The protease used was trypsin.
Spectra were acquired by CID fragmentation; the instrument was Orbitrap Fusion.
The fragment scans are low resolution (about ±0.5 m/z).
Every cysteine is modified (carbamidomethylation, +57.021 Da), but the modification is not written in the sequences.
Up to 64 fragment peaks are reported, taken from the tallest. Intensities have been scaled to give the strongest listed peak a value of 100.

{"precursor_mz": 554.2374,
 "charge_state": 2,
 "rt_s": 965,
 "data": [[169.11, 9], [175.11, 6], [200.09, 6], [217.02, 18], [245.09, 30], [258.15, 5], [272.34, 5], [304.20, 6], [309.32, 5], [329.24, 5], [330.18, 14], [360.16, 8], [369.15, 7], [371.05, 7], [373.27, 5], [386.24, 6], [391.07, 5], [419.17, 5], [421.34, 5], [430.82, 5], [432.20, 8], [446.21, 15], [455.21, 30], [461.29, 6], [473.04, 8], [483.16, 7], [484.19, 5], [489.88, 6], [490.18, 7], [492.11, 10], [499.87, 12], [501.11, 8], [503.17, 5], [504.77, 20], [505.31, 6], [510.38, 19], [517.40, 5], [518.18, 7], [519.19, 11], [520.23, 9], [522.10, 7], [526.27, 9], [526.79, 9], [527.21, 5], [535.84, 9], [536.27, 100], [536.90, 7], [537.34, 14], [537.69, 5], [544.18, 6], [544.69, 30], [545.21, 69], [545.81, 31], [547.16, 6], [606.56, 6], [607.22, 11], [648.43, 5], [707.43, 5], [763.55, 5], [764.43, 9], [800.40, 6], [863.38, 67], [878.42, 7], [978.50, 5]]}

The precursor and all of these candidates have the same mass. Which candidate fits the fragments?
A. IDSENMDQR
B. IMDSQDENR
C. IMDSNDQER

C
Match counts for b and y ions: 1 for A, 5 for B and 7 for C.

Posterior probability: 99%
Interpreted peaks: [(545.21, "parent-H2O(2+)"), (863.38, "y_7"), (245.09, "b_2"), (217.02, "a_2"), (432.20, "y_3"), (360.16, "b_3"), (544.18, "b_5-NH3"), (304.20, "y_2"), (175.11, "y_1"), (547.16, "y_4"), (419.17, "a_4")]